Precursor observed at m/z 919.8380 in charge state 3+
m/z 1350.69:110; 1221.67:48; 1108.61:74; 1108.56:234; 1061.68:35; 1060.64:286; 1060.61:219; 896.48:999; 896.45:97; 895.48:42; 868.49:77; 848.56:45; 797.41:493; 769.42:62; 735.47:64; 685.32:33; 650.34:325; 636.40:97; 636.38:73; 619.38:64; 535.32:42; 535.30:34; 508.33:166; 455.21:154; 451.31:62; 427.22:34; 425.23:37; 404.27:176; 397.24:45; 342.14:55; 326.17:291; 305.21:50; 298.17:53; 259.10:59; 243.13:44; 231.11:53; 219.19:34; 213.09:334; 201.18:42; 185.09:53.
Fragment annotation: {"internal PD-CO": 185.09, "internal PD": 213.09, "internal LE": 243.13, "internal TVP": 298.17, "internal PDL": 326.17, "y1": 451.31, "internal PDLE": 455.21, "y2": 508.33, "b2": 535.32, "y3-NH3": 619.38, "y3": 636.40, "b3": 650.34, "y4": 735.47, "a4": 769.42, "b4": 797.41, "y5": 848.56, "a5": 868.49, "b5": 896.48, "y7": 1060.64, "b7": 1108.56, "b8": 1221.67, "b9": 1350.69}
Leading candidate: (itraq8)-VMDFVPDLEFTVPDLVQGK(itraq8)
ID confidence: firm, 99%
PTMs: an iTRAQ 8-plex tag on the N-terminus and an iTRAQ 8-plex tag on K19
Backbone bonds with an ion: 13 of 18
Source protein: Titin (TTN, A0ABI8A553)
Position in protein: 15680-15698
Measured neutral mass: 2756.492 Da
Order not shown by the fragments: V1-M2, P6-D7, F10-V12, P13-D14

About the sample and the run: Sampled organism(s): Felis catus. Conditions of this sample: time: 7 days post-infection. Proteins were subjected to digestion with trypsin. Spectra from TripleTOF 5600.